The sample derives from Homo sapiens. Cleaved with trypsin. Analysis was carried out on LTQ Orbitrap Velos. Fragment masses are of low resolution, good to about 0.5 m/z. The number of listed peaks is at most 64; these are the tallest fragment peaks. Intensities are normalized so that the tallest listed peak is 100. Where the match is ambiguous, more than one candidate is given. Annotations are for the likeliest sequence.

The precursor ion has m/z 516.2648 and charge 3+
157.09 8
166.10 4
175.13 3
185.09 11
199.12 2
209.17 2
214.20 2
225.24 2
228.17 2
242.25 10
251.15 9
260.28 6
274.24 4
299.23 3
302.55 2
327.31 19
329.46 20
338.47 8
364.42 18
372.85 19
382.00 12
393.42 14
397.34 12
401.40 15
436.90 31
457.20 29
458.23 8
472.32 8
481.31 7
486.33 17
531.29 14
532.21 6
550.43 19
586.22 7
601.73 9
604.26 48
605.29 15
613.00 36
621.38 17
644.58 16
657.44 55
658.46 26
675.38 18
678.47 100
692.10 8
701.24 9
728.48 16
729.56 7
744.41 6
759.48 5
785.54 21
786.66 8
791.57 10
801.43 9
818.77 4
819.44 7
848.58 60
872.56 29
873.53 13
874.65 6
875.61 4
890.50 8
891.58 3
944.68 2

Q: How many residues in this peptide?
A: Its length is 13 residues.

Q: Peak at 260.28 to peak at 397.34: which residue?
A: gap=137.06; residue=histidine (H); residue mass=137.06

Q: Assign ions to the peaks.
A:
166.10,b_1+
199.12,y_3++
242.25,y_2-H2O+
260.28,y_2+
338.47,b_5++
372.85,b_6-H2O++
382.00,b_6++
393.42,y_7++
397.34,y_3+
436.90,y_8++
457.20,b_3+
458.23,b_3+ isotope
472.32,y_9++
586.22,b_4-H2O+
604.26,b_4+
605.29,b_4+ isotope
644.58,b_11++
657.44,y_5+
658.46,y_5+ isotope
675.38,b_5+
701.24,b_12++
728.48,y_6+
729.56,y_6+ isotope
744.41,b_6-H2O+
785.54,y_7+
786.66,y_7+ isotope
819.44,b_7+
872.56,y_8+
873.53,y_8+ isotope
890.50,b_8+
891.58,b_8+ isotope

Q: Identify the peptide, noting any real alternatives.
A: [+27.9949]-HYQFASGAFLHIK
Assignment confidence: 0.85
Alternative assignments: other (0.15)